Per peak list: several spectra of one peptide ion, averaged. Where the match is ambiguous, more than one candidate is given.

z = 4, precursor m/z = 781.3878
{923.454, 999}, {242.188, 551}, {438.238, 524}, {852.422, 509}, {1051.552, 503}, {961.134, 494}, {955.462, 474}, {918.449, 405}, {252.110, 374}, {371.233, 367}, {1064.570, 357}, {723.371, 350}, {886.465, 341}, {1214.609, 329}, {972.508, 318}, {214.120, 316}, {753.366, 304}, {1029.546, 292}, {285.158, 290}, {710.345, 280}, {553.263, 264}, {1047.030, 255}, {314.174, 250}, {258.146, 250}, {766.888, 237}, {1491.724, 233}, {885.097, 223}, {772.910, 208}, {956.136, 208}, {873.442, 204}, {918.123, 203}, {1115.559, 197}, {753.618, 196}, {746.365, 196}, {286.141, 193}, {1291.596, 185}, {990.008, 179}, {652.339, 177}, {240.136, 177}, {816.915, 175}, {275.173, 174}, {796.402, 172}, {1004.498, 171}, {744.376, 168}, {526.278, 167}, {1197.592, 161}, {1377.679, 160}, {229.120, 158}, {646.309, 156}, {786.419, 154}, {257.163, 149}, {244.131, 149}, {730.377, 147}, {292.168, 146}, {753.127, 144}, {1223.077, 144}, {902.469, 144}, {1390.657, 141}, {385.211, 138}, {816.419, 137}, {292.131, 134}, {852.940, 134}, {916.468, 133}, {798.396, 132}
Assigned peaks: 275.173 -> y2; 438.238 -> y3; 553.263 -> y4; 652.339 -> y5; 723.371 -> y6; 852.422 -> y7; 923.454 -> y8; 1051.552 -> y9; 526.278 -> y9(2+); 1214.609 -> y10; 1377.679 -> y11; 1491.724 -> y12; 746.365 -> y12(2+); 916.468 -> y15(2+); 990.008 -> y16(2+); 1047.030 -> y17(2+); 1115.559 -> y18(2+); 798.396 -> y19(3+); 885.097 -> y21(3+); 918.123 -> y22(3+); 961.134 -> y23(3+); 753.127 -> y24(4+); 242.188 -> b2; 371.233 -> b3; 730.377 -> b6; 646.309 -> b10(2+); 710.345 -> b11(2+); 766.888 -> b12(2+); 816.419 -> b13(2+); 873.442 -> b14(2+); 257.163 -> y2-18; 258.146 -> y2-17; 1197.592 -> y10-17; 292.168 -> b5-18(2+); 214.120 -> internal VN; 229.120 -> internal EV; 252.110 -> internal HN; 286.141 -> internal AVD; 292.131 -> internal YQ; 753.366 -> y24(4+) iso1; 753.618 -> y24(4+) iso2; 816.915 -> b13(2+) iso1; 918.449 -> y22(3+) iso1
Putative peptide: LKEVMEYHNFQLVNYYKAEAVDYQK
ID confidence: very high
Modifications: none | Molecular formula: C144H212N34O42S | Calculated monoisotopic mass: 3121.5219 Da | Backbone bonds with an ion: 22 of 24 | Taxon: Escherichia coli | Order not shown by the fragments: M5-E6, Q24-K25

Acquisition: The sample material stems from Escherichia coli. Which fragmentation method? HCD.